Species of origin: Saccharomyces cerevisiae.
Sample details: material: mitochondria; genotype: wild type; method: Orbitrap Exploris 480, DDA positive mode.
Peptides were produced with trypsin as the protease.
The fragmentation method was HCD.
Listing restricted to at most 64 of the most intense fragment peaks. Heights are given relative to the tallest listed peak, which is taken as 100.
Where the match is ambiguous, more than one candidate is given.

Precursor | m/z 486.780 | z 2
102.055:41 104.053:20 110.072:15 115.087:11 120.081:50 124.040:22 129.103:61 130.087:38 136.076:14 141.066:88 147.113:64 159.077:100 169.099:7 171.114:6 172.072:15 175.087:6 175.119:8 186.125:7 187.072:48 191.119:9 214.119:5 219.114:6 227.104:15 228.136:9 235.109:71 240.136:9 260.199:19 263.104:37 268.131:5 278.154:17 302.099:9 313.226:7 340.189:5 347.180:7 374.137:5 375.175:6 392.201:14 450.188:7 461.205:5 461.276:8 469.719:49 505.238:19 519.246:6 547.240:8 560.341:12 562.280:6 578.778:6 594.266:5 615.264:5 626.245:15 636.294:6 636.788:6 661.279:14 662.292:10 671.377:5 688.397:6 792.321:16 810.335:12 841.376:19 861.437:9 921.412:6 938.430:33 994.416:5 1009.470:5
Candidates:
  GNLQVSNIK - fairly confident, 90%
Modifications: none | Formula: C41H73N13O14 | Explained intensity: 20% | Cleavages seen: 6 of 8 | Source protein: Ubiquitin carboxyl-terminal hydrolase 16 (UBP16, Q02863) | Protein positions: 319-327 | Organism: Saccharomyces cerevisiae | Neutral mass: 971.545 Da | Order not shown by the fragments: G1-N2, S6-N7
Annotation: 129.103: y1-H2O, 130.087: y1-NH3, 147.113: y1, 172.072: b2, 260.199: y2, 268.131: b3-NH3, 461.276: y4, 560.341: y5, 671.377: y6-NH3, 688.397: y6